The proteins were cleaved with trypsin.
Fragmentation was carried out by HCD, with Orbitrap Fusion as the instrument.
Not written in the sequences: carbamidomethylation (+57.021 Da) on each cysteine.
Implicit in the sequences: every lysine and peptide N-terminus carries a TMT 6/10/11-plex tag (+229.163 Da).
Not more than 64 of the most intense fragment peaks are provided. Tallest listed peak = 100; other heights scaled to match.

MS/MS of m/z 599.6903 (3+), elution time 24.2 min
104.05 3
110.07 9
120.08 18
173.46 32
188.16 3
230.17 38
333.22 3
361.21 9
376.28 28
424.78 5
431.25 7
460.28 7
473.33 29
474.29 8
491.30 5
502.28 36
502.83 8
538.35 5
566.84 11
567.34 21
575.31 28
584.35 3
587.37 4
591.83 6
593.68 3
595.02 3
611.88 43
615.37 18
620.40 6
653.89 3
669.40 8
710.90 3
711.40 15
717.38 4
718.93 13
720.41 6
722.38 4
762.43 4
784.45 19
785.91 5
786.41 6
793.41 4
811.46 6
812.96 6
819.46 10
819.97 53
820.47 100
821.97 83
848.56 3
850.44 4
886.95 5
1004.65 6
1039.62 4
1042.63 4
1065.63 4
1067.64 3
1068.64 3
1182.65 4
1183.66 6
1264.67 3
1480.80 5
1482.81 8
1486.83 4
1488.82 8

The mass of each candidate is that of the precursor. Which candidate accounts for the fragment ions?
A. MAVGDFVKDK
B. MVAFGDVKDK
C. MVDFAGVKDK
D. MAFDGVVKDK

Answer: C
Compare the matched b and y ions: 9 for A, 11 for B, 18 for C and 9 for D.

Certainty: 99%
Explained peaks:
mz,ion
104.05,M immonium
120.08,F immonium
230.17,whole tag
333.22,a1
361.21,b1
376.28,y1
424.78,y3++
460.28,b2
491.30,y2
502.83,y5++
538.35,y6++
575.31,b3
593.68,precursor-H2O+++
611.88,y7++
653.89,b8++
669.40,y8++
711.40,b9++
718.93,y9++
722.38,b4
793.41,b5
848.56,y3
850.44,b6
1004.65,y5